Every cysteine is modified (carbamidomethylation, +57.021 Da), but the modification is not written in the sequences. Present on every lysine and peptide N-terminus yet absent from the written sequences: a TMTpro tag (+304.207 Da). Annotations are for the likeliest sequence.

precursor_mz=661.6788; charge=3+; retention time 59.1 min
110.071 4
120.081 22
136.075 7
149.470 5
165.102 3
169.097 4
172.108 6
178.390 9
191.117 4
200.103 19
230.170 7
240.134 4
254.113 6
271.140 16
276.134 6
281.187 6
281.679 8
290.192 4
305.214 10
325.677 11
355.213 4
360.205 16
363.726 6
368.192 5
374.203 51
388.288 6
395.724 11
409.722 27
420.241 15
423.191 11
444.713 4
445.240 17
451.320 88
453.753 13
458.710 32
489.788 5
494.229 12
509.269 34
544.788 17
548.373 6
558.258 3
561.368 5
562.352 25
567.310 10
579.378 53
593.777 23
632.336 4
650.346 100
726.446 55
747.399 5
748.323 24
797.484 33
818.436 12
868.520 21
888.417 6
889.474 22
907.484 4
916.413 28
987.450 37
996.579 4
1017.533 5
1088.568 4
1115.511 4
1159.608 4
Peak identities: 451.320 [y1+]; 579.378 [y2+]; 290.192 [y2++]; 726.446 [y3+]; 363.726 [y3++]; 797.484 [y4+]; 868.520 [y5+]; 996.579 [y6+]; 420.241 [b1+]; 567.310 [b2+]; 748.323 [b3+]; 916.413 [b5+]; 987.450 [b6+]; 1115.511 [b7+]; 561.368 [y2-H2O+]; 562.352 [y2-NH3+]; 281.679 [y2-NH3++]; 355.213 [y3-NH3++]; 650.346 [b3-H3PO4+]; 747.399 [b4-H3PO4+]; 818.436 [b5-H3PO4+]; 889.474 [b6-H3PO4+]; 1017.533 [b7-H3PO4+]; 1088.568 [b8-H3PO4+]; 1159.608 [b9-H3PO4+]; 888.417 [a5+]; 169.097 [int. PA]; 172.108 [int. AQ-CO]; 200.103 [int. AQ]; 240.134 [int. PAA]; 271.140 [int. AAQ]; 276.134 [int. FQ]; 368.192 [int. PAAQ]; 120.081 [F immonium]; 305.214 [cleaved tag]
Hits: {"DFT(+79.97)PAAQAAFQK": 0.99}
Mods: phosphorylation on T3
Theoretical neutral mass: 1982.0160 Da
Error: -0.7 ppm
Bond coverage: 10 of 11
Observed mass: 1982.015 Da

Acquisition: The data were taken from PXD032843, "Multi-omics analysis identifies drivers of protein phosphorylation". Origin (species): Mus musculus. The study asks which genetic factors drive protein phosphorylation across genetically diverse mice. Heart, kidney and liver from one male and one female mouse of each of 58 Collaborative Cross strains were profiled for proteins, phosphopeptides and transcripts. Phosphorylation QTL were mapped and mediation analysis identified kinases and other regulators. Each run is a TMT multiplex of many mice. The sample: strain: Collaborative Cross strains (mixed in multiplex); material: kidney; treatment: fasted 6 hours; extract: Fe-NTA phosphopeptide enrichment; multiplexed samples: male and female mice of 58 Collaborative Cross strains plus pooled reference. Digest: trypsin. Fragmentation = HCD.